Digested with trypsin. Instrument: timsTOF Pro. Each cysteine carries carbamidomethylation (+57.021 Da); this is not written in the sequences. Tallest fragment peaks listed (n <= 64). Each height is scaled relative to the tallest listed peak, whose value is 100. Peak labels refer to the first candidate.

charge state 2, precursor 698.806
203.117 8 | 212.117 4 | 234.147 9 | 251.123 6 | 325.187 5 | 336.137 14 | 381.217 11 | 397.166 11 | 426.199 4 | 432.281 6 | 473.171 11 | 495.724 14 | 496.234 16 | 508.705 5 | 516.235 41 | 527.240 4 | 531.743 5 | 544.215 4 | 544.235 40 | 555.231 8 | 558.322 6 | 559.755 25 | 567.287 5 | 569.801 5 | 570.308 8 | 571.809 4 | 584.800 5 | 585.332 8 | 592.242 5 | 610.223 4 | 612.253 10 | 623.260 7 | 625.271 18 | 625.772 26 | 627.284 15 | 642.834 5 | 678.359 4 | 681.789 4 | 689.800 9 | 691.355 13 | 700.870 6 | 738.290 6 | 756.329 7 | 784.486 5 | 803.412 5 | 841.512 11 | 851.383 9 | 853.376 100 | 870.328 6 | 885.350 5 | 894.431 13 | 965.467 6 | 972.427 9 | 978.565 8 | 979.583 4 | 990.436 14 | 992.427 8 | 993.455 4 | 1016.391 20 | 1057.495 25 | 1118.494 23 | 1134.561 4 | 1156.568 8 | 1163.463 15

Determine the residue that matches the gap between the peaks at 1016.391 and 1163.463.
Gap: 147.072 | Match: phenylalanine (F) | Residue mass: 147.068

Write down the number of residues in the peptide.
12 amino acid residues.

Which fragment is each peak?
y2 234.15
y3 381.22
y4 496.23
y5 627.28
y6 756.33
y7 853.38
y8 990.44
y8^2 495.72
y10 1118.49
y10^2 559.76
y11^2 625.27
b3 336.14
b5 544.24
b9 1016.39
b9^2 508.71
b10 1163.46
y8-H2O 972.43
a2 251.12
p-H2O^2 689.80
internal-MGAH 397.17
internal-PEMD 473.17
y11^2+i 625.77

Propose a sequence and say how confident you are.
FMGAHPEMDFSK (confidence 99%)

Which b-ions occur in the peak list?
b3, b5, b9 and b10.

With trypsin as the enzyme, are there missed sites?
Missed sites: 0.

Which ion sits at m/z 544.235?
m/z 544.235 = b5; the first 5 residues (FMGAH), charge 1+.